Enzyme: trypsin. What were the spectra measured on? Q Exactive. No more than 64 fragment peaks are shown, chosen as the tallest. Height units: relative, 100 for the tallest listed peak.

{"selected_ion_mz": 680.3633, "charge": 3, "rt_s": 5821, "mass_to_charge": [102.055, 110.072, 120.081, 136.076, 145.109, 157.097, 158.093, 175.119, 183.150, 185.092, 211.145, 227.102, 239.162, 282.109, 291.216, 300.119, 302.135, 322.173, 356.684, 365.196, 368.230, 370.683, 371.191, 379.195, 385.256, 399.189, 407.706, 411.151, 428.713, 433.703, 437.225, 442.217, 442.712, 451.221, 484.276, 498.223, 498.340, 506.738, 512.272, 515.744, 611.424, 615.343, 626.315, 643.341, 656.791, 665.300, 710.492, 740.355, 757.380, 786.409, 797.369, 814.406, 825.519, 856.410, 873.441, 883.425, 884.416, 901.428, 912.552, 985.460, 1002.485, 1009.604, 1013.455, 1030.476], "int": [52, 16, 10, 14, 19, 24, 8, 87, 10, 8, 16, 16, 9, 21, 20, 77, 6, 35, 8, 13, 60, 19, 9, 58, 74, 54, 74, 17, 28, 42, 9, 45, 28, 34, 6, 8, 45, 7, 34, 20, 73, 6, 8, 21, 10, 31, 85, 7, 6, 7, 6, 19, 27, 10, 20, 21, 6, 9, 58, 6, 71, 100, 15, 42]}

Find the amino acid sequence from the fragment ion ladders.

The precursor has m/z 680.3633 and charge 3+, which gives a neutral mass of 2038.068 Da.

y ladder, read from the C-terminal end, beginning with water plus a proton (19.018):
y1 175.119: +156.101 = R
y3 385.256: +210.137 = a gap, perhaps L/I + P
y4 498.340: +113.084 = L/I
y5 611.424: +113.084 = L/I
y6 710.492: +99.068 = V
y7 825.519: +115.027 = D
y8 912.552: +87.033 = S
y9 1009.604: +97.052 = P
Step from the final y ion to the whole peptide (MH+): 1029.47 = an unresolved gap

Take a proton (1.007) as the start and read the b series from the N-terminus:
b? 643.341: +642.334 = an unresolved gap
b? 757.380: +114.039 = N
b? 814.406: +57.026 = G
b? 901.428: +87.022 = S
b? 1030.476: +129.048 = E

The steps fix (642.334 Da)NGSEPSDVLL(210.137 Da)R, where a mass stands for residues that they leave open. I and L are not distinguished.

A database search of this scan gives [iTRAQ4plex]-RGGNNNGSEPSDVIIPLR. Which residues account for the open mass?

Gap 642.334 -> [iTRAQ4plex]-RGGNN (642.332)
Gap 210.137 -> PL (210.137)
Total: 2038.068 Da calculated, 2038.068 Da from the precursor.

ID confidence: almost certain
Annotation: imm E 102.055, whole tag 145.109, internal-PS-CO 157.097, y1-NH3 158.093, y1 175.119, internal-IP-CO 183.150, internal-PS 185.092, internal-IP 211.145, internal-EP 227.102, internal-PSD-H2O 282.109, internal-PSD 300.119, internal-SDV 302.135, b5^2 322.173, y3-NH3 368.230, b6-NH3^2 370.683, b6^2 379.195, y3 385.256, b7-NH3^2 399.189, b7^2 407.706, b8-H2O^2 442.217, b8-NH3^2 442.712, b8^2 451.221, y4 498.340, b9-H2O^2 506.738, b4-NH3 512.272, b9^2 515.744, y5 611.424, a5 615.343, b5-NH3 626.315, b5 643.341, b12-NH3^2 656.791, b12^2 665.300, y6 710.492, b6-NH3 740.355, b6 757.380, a7 786.409, b7 814.406, y7 825.519, a8 873.441, b8-H2O 883.425, b8-NH3 884.416, b8 901.428, y8 912.552, a9 1002.485, y9 1009.604, b9-NH3 1013.455, b9 1030.476